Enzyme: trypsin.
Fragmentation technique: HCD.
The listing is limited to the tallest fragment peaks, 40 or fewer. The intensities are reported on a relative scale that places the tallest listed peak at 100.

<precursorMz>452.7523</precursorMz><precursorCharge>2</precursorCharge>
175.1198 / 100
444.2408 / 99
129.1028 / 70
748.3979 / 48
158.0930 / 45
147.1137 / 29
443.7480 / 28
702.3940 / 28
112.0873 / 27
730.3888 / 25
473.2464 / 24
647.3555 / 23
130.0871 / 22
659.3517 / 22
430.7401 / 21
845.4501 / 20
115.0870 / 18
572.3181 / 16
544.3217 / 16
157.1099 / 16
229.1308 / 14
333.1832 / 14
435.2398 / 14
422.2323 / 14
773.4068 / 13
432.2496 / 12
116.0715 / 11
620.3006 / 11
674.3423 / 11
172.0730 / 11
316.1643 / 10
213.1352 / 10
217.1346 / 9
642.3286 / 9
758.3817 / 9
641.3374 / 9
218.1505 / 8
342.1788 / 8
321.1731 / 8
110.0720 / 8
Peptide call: RTTNVSAR
Confidence: 99%
Molecular formula: C35H65N15O13; Error: +1.6 ppm
Interpreted peaks: y1 at 175.12 | y6 at 647.36 | y7 at 748.40 | b4 at 473.25 | b5 at 572.32 | b6 at 659.35 | b7 at 730.39 | y1-H2O at 157.11 | y1-NH3 at 158.09 | y2-NH3 at 229.13 | y3-NH3 at 316.16 | b3-NH3 at 342.18 | b6-H2O at 641.34 | b6-NH3 at 642.33 | b6-H2O++ at 321.17 | a5 at 544.32 | a7 at 702.39 | p-H2O++ at 443.75 | p-NH3++ at 444.24 | R-NH3 immonium at 112.09